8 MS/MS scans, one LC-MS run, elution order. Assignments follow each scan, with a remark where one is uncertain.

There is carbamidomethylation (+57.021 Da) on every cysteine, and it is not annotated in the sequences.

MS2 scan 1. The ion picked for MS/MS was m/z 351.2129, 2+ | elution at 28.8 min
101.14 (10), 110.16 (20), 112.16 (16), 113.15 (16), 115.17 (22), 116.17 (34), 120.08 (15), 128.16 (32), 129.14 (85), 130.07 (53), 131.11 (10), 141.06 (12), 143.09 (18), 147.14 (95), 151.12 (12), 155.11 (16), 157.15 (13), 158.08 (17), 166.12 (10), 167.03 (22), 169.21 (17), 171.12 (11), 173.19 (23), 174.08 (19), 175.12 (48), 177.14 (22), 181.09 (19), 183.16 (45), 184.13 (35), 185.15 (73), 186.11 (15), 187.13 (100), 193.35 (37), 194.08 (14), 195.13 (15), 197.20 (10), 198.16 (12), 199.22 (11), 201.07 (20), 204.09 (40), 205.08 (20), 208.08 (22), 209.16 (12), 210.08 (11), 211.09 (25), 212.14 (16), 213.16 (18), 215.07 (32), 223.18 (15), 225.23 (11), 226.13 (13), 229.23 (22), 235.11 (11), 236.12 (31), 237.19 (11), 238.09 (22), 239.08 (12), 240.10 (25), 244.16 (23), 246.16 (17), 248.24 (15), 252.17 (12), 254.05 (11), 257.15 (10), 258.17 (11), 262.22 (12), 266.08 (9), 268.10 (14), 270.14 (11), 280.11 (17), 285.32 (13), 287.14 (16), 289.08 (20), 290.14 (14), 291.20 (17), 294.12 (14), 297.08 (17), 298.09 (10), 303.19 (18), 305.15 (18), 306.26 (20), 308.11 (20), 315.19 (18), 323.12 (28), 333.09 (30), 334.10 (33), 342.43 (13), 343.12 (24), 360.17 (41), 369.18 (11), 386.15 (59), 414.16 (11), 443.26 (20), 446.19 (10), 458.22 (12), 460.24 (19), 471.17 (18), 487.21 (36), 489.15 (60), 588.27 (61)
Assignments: no ion series assigned
Call: unknown
Measured neutral mass: 700.411 Da

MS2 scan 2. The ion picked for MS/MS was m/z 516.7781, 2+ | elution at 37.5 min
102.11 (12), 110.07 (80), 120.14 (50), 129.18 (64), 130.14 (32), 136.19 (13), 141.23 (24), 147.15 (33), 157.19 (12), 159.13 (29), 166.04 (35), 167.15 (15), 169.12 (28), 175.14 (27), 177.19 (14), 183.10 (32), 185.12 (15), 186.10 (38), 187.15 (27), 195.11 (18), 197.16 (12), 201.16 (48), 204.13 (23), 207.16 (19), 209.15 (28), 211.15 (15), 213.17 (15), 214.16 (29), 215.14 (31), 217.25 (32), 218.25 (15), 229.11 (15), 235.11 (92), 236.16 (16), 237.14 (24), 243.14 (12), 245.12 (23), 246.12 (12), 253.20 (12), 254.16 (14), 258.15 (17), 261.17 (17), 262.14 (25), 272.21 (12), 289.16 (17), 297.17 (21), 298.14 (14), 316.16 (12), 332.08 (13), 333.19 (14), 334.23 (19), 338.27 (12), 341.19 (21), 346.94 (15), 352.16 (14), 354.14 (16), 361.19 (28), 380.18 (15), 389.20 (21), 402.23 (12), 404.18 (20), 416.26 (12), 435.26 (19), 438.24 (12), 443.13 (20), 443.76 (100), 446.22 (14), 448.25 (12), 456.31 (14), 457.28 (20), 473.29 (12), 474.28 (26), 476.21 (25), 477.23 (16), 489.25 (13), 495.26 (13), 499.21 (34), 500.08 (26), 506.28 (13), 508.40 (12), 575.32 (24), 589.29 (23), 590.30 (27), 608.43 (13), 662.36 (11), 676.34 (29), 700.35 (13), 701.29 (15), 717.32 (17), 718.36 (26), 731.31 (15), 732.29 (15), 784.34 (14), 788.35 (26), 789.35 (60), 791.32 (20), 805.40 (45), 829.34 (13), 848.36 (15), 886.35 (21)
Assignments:
| m/z | ion |
|---|---|
| 147.15 | y1+ +K |
| 332.08 | y3+ +GQ |
| 389.20 | y4+ +G |
| 476.21 | y5+ +S |
| 589.29 | y6+ +L |
| 717.32 | y7+ +Q |
| 788.35 | y8+ +A |
| 245.12 | b2+ +FP |
| 316.16 | b3+ +A |
| 701.29 | b7+ |
| 886.35 | b9+ +GQ |
| 129.18 | y1-H2O+ |
| 217.25 | a2+ |
| 416.26 | a4+ |
Call: FPAQLSGGQK (confidence 0.98)
Measured neutral mass: 1031.542 Da; Order not shown by the fragments: F1-P2, G8-Q9

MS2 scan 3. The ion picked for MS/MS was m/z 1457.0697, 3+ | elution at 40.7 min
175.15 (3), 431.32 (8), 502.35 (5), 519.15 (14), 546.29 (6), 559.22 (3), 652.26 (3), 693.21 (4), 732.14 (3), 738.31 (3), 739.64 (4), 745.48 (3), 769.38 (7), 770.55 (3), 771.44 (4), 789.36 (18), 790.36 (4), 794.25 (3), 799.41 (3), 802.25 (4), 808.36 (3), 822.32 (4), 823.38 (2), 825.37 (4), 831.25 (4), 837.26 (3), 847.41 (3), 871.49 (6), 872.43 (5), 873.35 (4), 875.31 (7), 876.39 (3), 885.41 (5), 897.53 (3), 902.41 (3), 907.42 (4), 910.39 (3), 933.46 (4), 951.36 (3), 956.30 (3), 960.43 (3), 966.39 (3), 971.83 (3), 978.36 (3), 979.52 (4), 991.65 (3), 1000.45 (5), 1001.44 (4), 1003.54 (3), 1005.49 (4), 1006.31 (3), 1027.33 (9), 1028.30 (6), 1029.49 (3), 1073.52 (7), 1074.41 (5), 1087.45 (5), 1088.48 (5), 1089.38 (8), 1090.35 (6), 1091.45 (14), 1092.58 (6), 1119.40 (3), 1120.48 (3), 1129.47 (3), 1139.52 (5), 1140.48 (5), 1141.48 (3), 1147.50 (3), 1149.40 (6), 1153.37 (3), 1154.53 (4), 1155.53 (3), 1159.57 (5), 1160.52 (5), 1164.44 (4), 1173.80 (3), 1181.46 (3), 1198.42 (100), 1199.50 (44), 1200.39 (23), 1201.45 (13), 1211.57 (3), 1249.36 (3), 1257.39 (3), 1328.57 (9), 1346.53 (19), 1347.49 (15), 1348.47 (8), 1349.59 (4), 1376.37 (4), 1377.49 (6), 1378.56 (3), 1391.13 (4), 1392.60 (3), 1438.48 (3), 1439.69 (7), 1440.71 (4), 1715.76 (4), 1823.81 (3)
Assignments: no ion series assigned
Call: no peptide assigned
Measured neutral mass: 4368.187 Da

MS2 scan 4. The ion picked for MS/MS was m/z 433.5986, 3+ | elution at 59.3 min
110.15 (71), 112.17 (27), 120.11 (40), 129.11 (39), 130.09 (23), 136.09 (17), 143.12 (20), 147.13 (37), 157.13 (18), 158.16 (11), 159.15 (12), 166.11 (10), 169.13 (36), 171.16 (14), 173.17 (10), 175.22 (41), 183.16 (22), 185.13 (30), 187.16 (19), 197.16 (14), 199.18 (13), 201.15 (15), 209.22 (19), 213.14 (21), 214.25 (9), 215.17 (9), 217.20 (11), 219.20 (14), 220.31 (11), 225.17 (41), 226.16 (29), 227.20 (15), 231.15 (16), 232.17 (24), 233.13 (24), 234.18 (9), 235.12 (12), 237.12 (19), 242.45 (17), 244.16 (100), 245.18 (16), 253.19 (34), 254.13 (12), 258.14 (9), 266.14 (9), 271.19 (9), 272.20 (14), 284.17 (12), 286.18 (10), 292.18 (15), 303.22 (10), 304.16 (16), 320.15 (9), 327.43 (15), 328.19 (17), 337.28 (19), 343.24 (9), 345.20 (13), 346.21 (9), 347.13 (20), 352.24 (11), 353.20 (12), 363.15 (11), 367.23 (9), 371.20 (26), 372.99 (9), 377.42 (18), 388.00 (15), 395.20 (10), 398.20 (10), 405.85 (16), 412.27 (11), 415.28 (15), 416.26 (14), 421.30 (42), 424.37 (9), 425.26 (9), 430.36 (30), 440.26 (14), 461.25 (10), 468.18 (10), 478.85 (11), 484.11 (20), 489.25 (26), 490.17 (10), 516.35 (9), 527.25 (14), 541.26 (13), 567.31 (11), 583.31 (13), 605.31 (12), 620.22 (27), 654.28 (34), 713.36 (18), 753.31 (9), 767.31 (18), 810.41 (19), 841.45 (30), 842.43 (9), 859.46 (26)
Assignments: no ion series assigned
Call: no confident match
Measured neutral mass: 1297.774 Da

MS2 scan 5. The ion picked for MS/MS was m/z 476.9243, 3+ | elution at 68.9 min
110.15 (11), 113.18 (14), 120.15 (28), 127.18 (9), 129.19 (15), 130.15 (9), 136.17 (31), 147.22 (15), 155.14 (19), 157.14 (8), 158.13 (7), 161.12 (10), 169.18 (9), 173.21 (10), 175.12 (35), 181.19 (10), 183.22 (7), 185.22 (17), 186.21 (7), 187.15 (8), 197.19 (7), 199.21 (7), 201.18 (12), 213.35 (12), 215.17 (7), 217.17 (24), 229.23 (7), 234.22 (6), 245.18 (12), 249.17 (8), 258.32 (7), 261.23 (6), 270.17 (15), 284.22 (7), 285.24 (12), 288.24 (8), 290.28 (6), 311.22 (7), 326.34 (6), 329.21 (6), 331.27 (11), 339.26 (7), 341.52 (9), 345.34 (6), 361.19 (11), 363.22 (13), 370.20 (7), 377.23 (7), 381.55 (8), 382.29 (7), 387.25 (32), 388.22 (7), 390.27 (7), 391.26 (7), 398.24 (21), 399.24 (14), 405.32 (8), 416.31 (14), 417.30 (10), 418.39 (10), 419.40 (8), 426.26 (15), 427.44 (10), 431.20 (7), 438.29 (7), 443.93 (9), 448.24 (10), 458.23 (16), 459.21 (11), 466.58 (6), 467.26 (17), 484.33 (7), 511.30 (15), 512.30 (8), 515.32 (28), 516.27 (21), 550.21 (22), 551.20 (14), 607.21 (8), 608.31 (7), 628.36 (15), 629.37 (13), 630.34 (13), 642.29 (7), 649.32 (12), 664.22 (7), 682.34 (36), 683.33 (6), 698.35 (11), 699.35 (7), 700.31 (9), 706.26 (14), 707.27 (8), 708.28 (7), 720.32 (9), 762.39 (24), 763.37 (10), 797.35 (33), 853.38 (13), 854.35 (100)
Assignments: no ion series assigned
Call: unidentified
Measured neutral mass: 1427.751 Da

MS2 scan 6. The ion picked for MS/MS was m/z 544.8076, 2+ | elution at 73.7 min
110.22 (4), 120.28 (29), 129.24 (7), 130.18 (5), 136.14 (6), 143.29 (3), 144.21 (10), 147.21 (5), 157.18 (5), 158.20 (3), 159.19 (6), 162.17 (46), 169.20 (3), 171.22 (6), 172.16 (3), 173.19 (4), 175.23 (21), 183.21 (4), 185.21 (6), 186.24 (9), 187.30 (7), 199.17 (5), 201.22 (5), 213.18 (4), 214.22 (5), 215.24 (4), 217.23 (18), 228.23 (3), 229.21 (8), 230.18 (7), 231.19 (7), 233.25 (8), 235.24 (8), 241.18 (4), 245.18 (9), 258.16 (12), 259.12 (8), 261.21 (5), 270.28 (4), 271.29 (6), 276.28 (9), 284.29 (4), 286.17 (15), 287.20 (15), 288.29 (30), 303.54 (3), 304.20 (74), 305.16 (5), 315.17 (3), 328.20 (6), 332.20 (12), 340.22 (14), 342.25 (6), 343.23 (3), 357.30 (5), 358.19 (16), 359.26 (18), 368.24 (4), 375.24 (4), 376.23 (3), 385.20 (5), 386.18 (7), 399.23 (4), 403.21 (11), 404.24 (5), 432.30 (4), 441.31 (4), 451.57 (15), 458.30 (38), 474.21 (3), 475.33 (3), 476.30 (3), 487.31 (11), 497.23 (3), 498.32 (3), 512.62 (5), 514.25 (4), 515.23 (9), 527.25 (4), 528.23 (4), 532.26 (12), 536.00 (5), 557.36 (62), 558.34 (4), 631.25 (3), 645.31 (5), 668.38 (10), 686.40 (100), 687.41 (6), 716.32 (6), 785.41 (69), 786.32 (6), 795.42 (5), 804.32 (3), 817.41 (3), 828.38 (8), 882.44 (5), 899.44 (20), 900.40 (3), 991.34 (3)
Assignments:
| m/z | ion |
|---|---|
| 175.23 | y1+ +R |
| 288.29 | y2+ +I |
| 532.26 | y4+ +LM |
| 686.40 | y6+ +PG |
| 785.41 | y7+ +V |
| 304.20 | b2+ +RM[Oxidation] |
| 403.21 | b3+ +V |
| 557.36 | b5+ +PG |
| 157.18 | y1-H2O+ |
| 515.23 | y4-NH3+ |
| 286.17 | b2-H2O+ |
| 385.20 | b3-H2O+ |
| 386.18 | b3-NH3+ |
| 276.28 | a2+ |
| 375.24 | a3+ |
| 558.34 | b5+ isotope |
| 687.41 | y6+ isotope |
| 786.32 | y7+ isotope |
Call: RM[Oxidation]VPGLMIR (confidence 0.45) / something else (confidence 0.55)
Measured neutral mass: 1087.601 Da

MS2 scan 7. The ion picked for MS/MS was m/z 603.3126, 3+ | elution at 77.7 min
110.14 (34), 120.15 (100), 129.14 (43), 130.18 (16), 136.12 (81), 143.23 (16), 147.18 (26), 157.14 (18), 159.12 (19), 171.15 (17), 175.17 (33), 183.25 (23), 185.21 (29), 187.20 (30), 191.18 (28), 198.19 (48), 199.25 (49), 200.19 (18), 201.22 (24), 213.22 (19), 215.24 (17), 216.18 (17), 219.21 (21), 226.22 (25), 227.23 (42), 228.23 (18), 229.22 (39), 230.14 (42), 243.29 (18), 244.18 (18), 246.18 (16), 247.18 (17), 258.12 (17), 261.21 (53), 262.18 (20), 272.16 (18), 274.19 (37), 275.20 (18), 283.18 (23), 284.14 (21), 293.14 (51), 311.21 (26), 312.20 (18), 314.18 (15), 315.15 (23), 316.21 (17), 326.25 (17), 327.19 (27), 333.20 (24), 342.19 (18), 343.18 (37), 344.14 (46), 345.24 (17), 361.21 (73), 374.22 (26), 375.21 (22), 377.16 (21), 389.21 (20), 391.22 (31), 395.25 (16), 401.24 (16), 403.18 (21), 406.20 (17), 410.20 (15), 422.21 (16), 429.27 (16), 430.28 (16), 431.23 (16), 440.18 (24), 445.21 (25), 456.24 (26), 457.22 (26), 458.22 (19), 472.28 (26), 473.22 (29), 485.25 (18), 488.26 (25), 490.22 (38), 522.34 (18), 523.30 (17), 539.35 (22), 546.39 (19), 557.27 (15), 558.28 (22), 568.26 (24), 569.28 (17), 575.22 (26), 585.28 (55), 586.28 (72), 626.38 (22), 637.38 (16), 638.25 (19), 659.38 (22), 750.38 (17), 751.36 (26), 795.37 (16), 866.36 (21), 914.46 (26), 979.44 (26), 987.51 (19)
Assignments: no ion series assigned
Call: unidentified
Measured neutral mass: 1806.916 Da

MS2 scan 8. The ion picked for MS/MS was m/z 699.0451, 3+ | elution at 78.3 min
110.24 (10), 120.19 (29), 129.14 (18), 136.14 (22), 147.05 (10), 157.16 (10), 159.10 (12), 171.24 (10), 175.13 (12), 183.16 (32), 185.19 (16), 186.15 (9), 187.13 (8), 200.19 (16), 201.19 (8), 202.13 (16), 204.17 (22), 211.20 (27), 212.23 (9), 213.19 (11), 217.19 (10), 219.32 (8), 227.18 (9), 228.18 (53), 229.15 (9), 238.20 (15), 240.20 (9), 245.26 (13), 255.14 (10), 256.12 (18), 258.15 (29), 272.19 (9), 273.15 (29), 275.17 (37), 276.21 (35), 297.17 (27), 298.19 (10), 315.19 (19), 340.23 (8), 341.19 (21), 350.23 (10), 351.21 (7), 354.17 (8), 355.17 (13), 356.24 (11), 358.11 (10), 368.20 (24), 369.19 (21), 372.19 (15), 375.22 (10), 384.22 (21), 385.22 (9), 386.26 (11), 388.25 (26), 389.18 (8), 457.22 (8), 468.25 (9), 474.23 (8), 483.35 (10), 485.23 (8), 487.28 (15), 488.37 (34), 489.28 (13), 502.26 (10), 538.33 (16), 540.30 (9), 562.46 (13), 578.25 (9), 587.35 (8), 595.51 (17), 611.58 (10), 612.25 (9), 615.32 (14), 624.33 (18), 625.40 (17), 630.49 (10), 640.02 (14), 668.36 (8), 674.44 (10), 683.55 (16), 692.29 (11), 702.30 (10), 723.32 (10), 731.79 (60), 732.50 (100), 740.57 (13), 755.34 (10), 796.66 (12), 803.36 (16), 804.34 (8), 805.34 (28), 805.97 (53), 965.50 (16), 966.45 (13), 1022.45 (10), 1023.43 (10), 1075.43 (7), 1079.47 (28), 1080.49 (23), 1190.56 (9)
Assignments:
| m/z | ion |
|---|---|
| 147.05 | y1+ +K |
| 275.17 | y2+ +K |
| 388.25 | y3+ +I |
| 487.28 | y4+ +V |
| 1075.43 | y9+ |
| 538.33 | y9++ |
| 1190.56 | y10+ +D |
| 185.19 | b2+ +LA |
| 211.20 | b4++ +VH |
| 755.34 | b13++ |
| 157.16 | a2+ |
| 256.12 | a3+ |
| 110.24 | Imm-H |
| 389.18 | y3+ isotope |
Call: LAVHEIKNDNDMEVVIKK (confidence 0.95)
Measured neutral mass: 2094.113 Da; Order not shown by the fragments: L1-A2, V3-H4, E5-N8, N10-E13

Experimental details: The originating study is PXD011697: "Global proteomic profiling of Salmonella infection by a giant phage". Sample origin: Salmonella phage SPN3US. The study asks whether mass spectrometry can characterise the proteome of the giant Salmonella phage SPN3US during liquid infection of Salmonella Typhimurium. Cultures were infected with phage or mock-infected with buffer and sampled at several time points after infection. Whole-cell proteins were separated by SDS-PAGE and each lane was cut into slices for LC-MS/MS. Cells pelleted, boiled in SDS buffer, separated on 12% SDS-PAGE, each lane cut into six slices, reduced (TCEP), alkylated (iodoacetamide), trypsin digested in gel; HPLC-ESI-MS/MS on Orbitrap Fusion Lumos. The sample: material: cells; medium: M9CA medium with glucose. The proteins were cleaved with trypsin. MS instrument: Orbitrap Fusion Lumos. MS2 resolution: low (0.5 m/z tolerance).